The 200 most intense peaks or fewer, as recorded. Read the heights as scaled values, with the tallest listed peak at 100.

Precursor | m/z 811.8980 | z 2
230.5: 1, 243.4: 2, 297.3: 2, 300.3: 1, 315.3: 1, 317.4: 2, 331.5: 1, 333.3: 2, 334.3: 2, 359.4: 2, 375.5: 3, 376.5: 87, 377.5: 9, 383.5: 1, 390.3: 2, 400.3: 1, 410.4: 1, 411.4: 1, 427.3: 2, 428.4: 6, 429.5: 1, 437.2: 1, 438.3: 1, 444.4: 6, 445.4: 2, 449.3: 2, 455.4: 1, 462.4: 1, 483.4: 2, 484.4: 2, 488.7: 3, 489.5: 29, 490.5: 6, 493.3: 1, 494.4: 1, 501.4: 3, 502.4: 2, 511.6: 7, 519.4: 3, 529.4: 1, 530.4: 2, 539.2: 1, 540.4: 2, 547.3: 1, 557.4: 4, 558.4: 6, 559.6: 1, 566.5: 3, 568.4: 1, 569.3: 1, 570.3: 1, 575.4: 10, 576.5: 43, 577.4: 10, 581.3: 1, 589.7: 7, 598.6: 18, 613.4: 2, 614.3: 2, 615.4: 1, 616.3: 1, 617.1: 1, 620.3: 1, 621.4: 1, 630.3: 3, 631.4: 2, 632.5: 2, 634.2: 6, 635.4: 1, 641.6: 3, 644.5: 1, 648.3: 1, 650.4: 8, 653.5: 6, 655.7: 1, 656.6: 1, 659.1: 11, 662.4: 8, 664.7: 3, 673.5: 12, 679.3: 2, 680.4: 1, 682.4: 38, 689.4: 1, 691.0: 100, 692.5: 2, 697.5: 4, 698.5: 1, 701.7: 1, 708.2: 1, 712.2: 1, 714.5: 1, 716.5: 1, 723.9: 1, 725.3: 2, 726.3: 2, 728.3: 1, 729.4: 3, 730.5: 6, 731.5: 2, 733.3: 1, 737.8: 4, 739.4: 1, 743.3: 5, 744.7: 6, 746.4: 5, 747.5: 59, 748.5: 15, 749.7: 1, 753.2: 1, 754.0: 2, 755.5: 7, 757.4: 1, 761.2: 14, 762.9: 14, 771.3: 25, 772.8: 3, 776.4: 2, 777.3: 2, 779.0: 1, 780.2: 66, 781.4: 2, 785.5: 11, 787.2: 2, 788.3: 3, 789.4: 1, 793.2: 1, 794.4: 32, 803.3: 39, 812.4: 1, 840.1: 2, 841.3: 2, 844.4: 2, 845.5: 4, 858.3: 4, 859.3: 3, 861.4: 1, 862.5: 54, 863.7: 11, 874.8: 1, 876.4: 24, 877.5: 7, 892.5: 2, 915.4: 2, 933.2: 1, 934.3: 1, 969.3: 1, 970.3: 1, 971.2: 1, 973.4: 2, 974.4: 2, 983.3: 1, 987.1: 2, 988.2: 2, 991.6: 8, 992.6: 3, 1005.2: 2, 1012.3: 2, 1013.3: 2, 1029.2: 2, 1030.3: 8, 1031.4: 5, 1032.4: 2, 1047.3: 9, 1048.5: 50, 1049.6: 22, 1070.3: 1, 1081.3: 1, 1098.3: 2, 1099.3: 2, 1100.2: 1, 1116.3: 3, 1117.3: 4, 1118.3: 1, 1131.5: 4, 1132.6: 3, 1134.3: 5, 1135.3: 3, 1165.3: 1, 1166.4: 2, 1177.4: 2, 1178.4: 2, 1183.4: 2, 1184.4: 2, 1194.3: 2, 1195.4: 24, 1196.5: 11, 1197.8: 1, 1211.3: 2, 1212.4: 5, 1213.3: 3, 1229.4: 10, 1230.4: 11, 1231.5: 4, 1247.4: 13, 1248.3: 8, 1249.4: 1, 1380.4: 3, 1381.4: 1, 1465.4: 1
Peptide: LEGQM[Oxidation]GEDGNSIK[TMT6plex]
Certainty: 99%
PTMs: oxidation on M5 and a TMT 6/10/11-plex tag on K13 | Monoisotopic mass: 1621.7820 Da | Mass error: -0.4 ppm | Share of listed intensity explained: 59% | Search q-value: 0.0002 | Measured neutral mass: 1621.781 Da
Ion assignments: 376.5: y1, 489.5: y2, 576.5: y3, 747.5: y5, 862.5: y6, 991.6: y7, 1048.5: y8, 1195.4: y9, 598.6: y9++, 691.0: y11++, 428.4: b4, 575.4: b5, 632.5: b6, 761.2: b7, 876.4: b8, 1047.3: b10, 1247.4: b12, 673.5: y4-NH3, 730.5: y5-NH3, 844.4: y6-H2O, 845.5: y6-NH3, 557.4: b5-H2O, 614.3: b6-H2O, 743.3: b7-H2O, 858.3: b8-H2O, 1229.4: b12-H2O, 1230.4: b12-NH3, 803.3: p-H2O++, 377.5: y1 isotope, 429.5: b4 isotope, 490.5: y2 isotope, 577.4: y3 isotope, 731.5: y5-NH3 isotope, 748.5: y5 isotope, 863.7: y6 isotope, 877.5: b8 isotope, 992.6: y7 isotope, 1049.6: y8 isotope, 1196.5: y9 isotope, 1231.5: b12-NH3 isotope, 1248.3: b12 isotope

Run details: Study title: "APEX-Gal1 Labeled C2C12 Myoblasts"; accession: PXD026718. Species sampled: Mus musculus. The sample: strain: C2C12; material: myoblast cells; treatment: APEX-galectin-1 proximity labeling; extract: streptavidin enrichment of biotinylated proteins. Proteolytic enzyme: trypsin. Instrument: Orbitrap Fusion (fragmentation by CID). Fragments were measured at unit resolution, so match them within 0.5 m/z.